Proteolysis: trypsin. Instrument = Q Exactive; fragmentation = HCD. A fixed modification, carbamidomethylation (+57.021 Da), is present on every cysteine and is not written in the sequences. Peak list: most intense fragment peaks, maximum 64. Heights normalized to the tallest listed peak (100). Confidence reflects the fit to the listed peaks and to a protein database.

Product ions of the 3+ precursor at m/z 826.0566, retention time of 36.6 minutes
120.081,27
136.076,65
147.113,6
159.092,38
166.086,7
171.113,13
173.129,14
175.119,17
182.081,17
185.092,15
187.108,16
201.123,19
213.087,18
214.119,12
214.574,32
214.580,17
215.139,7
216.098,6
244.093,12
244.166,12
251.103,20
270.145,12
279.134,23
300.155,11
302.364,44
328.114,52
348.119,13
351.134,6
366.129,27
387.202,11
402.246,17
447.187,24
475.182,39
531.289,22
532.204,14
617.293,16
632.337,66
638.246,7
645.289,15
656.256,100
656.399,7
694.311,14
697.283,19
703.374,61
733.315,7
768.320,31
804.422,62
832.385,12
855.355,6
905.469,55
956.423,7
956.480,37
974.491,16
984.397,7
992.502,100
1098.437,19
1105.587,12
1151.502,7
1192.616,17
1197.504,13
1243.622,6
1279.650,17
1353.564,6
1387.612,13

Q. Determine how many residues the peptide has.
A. It has 23 residues.

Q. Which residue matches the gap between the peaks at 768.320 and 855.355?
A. The spacing of 87.035 matches serine (S), whose residue mass is 87.032.

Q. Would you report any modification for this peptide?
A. None to report.

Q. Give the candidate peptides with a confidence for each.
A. YSDPSFASENVSSLSTTATENLR
Confidence in the match: 99%
Alternatives: none

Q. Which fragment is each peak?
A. {"175.119": "y_1", "402.246": "y_3", "531.289": "y_4", "632.337": "y_5", "703.374": "y_6", "804.422": "y_7", "905.469": "y_8", "992.502": "y_9", "1105.587": "y_10", "1192.616": "y_11", "1279.650": "y_12", "251.103": "b_2", "366.129": "b_3", "697.283": "b_6", "768.320": "b_7", "855.355": "b_8", "984.397": "b_9", "1098.437": "b_10", "1197.504": "b_11", "974.491": "y_9-H2O", "348.119": "b_3-H2O", "532.204": "b_5-H2O", "1353.564": "b_13-H2O", "173.129": "internal SL-CO", "185.092": "internal PS", "187.108": "internal VS", "201.123": "internal SL", "213.087": "internal DP", "214.119": "internal NV", "216.098": "internal EN-CO", "244.093": "internal EN", "447.187": "internal DPSF", "120.081": "immonium F", "136.076": "immonium Y"}

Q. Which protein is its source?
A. Dot/Icm T4SS effector AnkC/LegA12 (ankC, A0AAN5Q2U8), residues 385 to 407 (shared; other genes: 1).

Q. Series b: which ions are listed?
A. b2, b3, b6, b7, b8, b9, b10 and b11.

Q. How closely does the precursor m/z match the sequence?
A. Calculated m/z: 826.0540; error: +3.2 ppm.